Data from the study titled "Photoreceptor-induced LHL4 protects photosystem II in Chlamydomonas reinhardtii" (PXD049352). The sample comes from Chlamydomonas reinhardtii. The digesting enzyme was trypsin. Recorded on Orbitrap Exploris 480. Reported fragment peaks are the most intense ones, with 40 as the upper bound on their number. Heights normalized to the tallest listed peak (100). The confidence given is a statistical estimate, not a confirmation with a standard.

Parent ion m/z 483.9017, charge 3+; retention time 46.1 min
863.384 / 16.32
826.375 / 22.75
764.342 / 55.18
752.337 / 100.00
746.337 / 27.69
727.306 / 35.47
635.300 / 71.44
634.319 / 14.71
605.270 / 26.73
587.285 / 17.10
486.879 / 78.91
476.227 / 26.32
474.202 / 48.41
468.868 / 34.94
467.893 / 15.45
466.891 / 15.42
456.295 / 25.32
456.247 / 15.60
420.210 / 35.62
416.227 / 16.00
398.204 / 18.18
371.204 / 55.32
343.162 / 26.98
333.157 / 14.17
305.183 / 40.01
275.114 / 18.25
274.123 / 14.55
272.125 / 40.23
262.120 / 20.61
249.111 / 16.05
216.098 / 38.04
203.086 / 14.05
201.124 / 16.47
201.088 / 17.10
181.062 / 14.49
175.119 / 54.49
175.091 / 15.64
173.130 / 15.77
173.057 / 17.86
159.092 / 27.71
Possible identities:
- MAAEAIVEGSAN[+0.9840]GTK [99%]
Modifications: deamidation on N12
Theoretical neutral mass: 1448.6817 Da
Matched intensity: 37%
Protein: Geranylgeranyl diphosphate reductase, chloroplastic (CHLRE_01g050950v5, A8HNE8)
Protein's organism: Chlamydomonas reinhardtii
Annotation: 175.091: a2+, 203.086: b2+, 216.098: internal GSA, 272.125: internal AAE, 274.123: b3+, 305.183: y3+, 343.162: internal AAEA, 420.210: y4+, 474.202: b5+, 587.285: b6+, 635.300: y7+, 746.337: y8-H2O+, 764.342: y8+